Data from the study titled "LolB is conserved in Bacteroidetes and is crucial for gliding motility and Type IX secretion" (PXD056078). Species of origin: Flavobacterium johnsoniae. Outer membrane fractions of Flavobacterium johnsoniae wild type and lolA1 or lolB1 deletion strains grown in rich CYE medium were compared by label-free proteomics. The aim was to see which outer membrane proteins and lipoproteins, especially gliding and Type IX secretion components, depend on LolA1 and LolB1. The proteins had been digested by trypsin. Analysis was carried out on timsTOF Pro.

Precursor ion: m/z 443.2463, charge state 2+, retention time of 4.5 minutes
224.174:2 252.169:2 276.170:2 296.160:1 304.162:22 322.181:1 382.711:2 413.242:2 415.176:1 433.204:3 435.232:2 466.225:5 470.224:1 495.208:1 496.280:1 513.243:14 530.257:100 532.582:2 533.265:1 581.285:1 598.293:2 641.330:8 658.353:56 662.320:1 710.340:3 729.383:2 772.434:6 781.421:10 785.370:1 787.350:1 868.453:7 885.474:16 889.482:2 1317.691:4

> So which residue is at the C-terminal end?
Arginine, i.e. R.

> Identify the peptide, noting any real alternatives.
1. NLKPEER (prob. 98%)

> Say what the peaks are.
304.162 → y2
433.204 → y3
530.257 → y4
641.330 → y5-NH3
658.353 → y5
885.474 → parent

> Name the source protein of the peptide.
AsmA protein (SAMN05444388_104405, A0A1M5N355), residues 1061 to 1067.

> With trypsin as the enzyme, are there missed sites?
None were missed.

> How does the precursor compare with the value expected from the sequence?
Calculation gives m/z 443.2431, hence an error of +7.3 ppm.

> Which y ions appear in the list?
y2, y3, y4 and y5.